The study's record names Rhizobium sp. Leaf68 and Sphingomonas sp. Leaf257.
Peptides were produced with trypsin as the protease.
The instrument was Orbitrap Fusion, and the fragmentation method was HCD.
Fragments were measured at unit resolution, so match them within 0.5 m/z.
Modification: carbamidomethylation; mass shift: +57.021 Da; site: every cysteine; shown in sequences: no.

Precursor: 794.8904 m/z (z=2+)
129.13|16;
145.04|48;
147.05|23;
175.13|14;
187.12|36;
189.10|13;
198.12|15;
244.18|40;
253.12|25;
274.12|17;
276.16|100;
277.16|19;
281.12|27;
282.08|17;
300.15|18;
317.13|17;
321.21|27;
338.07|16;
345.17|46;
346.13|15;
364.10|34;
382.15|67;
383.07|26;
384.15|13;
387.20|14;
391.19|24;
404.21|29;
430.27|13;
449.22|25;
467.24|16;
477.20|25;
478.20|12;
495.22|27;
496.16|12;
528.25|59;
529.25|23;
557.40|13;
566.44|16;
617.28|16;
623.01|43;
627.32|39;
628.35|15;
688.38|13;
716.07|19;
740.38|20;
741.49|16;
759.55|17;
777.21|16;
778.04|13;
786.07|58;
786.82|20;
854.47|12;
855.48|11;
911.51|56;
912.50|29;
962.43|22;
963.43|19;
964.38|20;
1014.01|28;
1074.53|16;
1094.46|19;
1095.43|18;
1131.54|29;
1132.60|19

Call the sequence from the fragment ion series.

Precursor at m/z 794.8904 and 2+, hence neutral mass 1587.766 Da.

Series: y; read from: C-terminus; start: water plus a proton (19.018):
y1 175.13: +156.11 = R
y2 276.16: +101.03 = T
y3 391.19: +115.03 = D
y4 528.25: +137.06 = H
y5 627.32: +99.07 = V
y6 740.38: +113.06 = L/I
y7 854.47: +114.09 = N
y8 911.51: +57.04 = G
y9 1074.53: +163.02 = Y
y10 1131.54: +57.01 = G
The gap from the last y ion to the whole peptide (MH+) is 457.23, which corresponds to residues left unassigned

b ladder as read from the N-terminus, with a proton (1.007) as the base:
b(n) 345.17: +344.16 = residues left unassigned
b(n) 962.43: +617.26 = residues left unassigned

The complement of y 1131.54 lies 113.07 from b 345.17: L/I

Sequence with mass gaps: <344.16>LGYGNLVHDTR. L stands for leucine or isoleucine, which have the same mass.

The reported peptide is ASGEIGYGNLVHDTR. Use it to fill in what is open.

344.16 = ASGE (calculated 344.133)
Its calculated mass is 1587.764 Da, and the precursor gives 1587.766.

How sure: 0.99
Assignments: 175.13 y1, 198.12 b3-H2O, 276.16 y2, 317.13 a4, 345.17 b4, 391.19 y3, 430.27 a5, 528.25 y4, 529.25 y4 M+1, 566.44 y10^2+, 623.01 y11^2+, 627.32 y5, 628.35 y5 M+1, 716.07 y13^2+, 740.38 y6, 759.55 y14^2+, 786.07 prec-H2O^2+, 854.47 y7, 911.51 y8, 912.50 y8 M+1, 962.43 b10, 1074.53 y9, 1131.54 y10, 1132.60 y10 M+1